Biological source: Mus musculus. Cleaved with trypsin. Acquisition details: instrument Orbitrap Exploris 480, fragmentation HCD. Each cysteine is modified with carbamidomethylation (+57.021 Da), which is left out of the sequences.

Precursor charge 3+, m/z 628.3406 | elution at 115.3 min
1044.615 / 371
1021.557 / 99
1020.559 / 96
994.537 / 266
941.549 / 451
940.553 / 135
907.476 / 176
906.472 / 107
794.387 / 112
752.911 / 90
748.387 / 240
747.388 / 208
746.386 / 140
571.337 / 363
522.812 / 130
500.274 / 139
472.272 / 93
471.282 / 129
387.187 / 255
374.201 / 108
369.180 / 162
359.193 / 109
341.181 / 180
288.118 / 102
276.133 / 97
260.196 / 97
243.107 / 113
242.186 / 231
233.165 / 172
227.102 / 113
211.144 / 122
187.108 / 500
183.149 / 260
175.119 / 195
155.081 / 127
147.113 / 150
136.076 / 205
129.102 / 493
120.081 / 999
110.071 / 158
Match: DVFQQEIQKLEHQLK - 60%; else something else - 40%
Observed mass: 1882.000 Da
Ions assigned:
imm(H): 110.071
imm(F): 120.081
y1-H2O+: 129.102
y1+: 147.113
a2+: 187.108
y2-H2O+: 242.186
y2+: 260.196
b12++: 748.387
y12-NH3++: 752.911